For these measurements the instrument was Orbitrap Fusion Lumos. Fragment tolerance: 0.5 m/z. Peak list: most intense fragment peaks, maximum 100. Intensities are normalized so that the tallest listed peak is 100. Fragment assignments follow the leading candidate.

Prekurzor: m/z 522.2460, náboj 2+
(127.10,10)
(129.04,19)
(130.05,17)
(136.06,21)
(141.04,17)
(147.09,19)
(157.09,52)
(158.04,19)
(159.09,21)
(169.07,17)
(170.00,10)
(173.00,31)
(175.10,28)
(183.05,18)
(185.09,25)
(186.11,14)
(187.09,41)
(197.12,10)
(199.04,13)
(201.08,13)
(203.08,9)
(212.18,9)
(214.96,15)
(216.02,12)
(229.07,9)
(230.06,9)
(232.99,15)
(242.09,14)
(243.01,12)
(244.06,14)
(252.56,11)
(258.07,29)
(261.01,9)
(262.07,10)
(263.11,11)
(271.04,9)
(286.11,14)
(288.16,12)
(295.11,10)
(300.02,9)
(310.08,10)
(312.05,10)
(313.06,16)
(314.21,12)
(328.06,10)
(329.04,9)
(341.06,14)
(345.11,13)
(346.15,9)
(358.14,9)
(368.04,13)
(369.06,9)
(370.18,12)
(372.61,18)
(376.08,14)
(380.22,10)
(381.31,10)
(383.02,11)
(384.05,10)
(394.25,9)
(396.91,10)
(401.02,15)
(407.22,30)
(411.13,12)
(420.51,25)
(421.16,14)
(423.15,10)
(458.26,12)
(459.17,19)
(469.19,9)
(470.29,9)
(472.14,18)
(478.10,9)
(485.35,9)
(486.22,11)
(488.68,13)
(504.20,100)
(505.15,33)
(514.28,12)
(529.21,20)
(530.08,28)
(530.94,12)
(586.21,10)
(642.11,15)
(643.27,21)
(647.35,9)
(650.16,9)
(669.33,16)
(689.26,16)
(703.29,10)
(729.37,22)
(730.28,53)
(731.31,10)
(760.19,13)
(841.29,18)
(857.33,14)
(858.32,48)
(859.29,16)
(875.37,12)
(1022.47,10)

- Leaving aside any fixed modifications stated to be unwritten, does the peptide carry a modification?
  Yes. Mods: phosphorylation on S8.

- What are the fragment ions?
  * 147.09 = y1
* 401.02 = y3
* 244.06 = b2
* 459.17 = b4
* 643.27 = b6
* 730.28 = b7
* 129.04 = y1-H2O
* 858.32 = y8-H3PO4
* 731.31 = b7 isotope
* 859.29 = y8-H3PO4 isotope

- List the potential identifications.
  SRQSALSS(ph)K
How sure: 0.95

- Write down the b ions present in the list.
  b2, b4, b6 and b7.